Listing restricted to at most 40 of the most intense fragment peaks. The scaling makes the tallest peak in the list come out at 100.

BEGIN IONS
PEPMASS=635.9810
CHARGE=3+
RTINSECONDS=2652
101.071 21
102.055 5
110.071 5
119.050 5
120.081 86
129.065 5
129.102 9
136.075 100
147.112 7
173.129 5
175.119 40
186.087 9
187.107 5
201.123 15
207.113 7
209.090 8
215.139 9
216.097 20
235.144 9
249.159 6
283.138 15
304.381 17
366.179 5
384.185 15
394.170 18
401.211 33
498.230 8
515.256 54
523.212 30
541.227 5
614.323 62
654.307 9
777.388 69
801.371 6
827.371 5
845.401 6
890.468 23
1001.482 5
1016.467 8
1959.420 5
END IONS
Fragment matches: 175.119 is y(1) +R | 401.211 is y(3) +PE | 515.256 is y(4) +N | 614.323 is y(5) +V | 777.388 is y(6) +Y | 890.468 is y(7) +L | 283.138 is b(3) +QPG | 541.227 is b(5) +Q[Deamidated]E | 654.307 is b(6) +L | 801.371 is b(7) +F | 1016.467 is b(9) +SQ | 384.185 is y(3)-NH3 | 498.230 is y(4)-NH3 | 209.090 is b(2)-NH3 | 394.170 is b(4)-H2O | 523.212 is b(5)-H2O | 101.071 is a(1) | 216.097 is internal SQ | 102.055 is immonium E | 120.081 is immonium F | 136.075 is immonium Y
Putative IDs:
- QPGQ[Deamidated]ELFSQLYVNPER (likely, 80%)
- Q[Deamidated]PGQELFSQLYVNPER (long shot, 15%)
From protein: Uncharacterized protein (PCOR1329_LOCUS34230, A0ABN9T029) | Position in protein: 244-259

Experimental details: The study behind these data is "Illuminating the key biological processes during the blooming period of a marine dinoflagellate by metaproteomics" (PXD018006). The analysed material came from Prorocentrum donghaiense. Sample details: material: cells (field phytoplankton); setting: coastal sea, dinoflagellate bloom area; extract: tryptic peptides, high-pH reversed-phase fraction. Protease for the digest: trypsin. Instrument used: Q Exactive HF. Fragmentation used: HCD.